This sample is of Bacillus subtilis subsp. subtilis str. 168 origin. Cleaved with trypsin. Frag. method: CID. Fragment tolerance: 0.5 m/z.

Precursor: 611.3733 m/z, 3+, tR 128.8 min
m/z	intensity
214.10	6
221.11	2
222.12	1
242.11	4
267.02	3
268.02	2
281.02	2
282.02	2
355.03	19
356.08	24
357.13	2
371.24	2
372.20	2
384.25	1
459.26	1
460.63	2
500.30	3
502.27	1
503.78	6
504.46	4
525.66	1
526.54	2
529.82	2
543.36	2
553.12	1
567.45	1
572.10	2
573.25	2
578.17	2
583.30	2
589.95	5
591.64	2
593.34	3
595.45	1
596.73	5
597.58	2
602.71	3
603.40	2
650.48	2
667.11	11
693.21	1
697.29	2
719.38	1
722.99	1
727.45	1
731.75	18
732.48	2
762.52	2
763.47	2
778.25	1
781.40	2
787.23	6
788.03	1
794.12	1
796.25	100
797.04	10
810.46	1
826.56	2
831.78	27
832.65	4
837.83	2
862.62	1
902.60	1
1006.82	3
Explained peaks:
1006.82,y9
503.78,y9(2+)
667.11,y12(2+)
731.75,y13(2+)
796.25,y14(2+)
831.78,y15(2+)
242.11,b2
371.24,b3
500.30,b4
214.10,a2
Best hit: [+57.0215]-LAEELNVPLLGRIPLK
Est. probability: 85%
Also possible: none
Modified residues: carbamidomethylation on the N-terminus
Elemental formula: C84H146N22O23
Precursor mass error: +2.7 ppm
Backbone bonds with an ion: 5 of 15
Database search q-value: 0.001
Taxon: Bacillus subtilis